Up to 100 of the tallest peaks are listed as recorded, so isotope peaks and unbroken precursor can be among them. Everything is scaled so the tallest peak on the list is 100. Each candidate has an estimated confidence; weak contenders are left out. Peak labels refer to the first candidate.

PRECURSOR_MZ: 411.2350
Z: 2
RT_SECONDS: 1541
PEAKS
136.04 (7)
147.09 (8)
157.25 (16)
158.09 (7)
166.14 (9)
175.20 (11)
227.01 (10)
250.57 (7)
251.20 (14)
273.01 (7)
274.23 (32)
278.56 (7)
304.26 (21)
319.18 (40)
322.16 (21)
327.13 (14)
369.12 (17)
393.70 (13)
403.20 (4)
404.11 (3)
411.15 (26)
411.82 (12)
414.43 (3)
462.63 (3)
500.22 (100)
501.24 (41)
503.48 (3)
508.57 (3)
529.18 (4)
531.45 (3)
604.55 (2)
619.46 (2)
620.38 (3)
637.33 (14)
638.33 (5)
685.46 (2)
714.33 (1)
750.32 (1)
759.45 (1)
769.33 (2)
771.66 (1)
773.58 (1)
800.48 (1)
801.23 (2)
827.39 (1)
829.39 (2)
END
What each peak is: 175.20 [y1 +R], 274.23 [y2 +V], 403.20 [y3 +E], 500.22 [y4 +P], 250.57 [y4^2], 637.33 [y5 +H], 319.18 [y5^2], 322.16 [b3 +ALH], 620.38 [y5-17], 304.26 [b3-18], 157.25 [a2], 501.24 [y4 isotope], 638.33 [y5 isotope]
Candidate peptides:
- ALHPEVR (firm, 99%)
Modifications: none
Calculated monoisotopic mass: 820.4555 Da
Precursor error: -0.1 ppm
Measured neutral mass: 820.455 Da
Stretches of unproven order: A1-L2

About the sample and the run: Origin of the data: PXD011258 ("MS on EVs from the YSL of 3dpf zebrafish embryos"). Taxon: Danio rerio. Embryos dissociated with collagenase I; exosomes isolated from supernatant by ultracentrifugation; GFP-trap enrichment; nanoLC C18 100 min gradient on Orbitrap Fusion, HCD with ion trap MS2. Sample details: material: extracellular vesicles. Protease used: trypsin. Mass spectrometer: LTQ Orbitrap. Fragmentation method: HCD. MS2 resolution: low (0.5 m/z tolerance).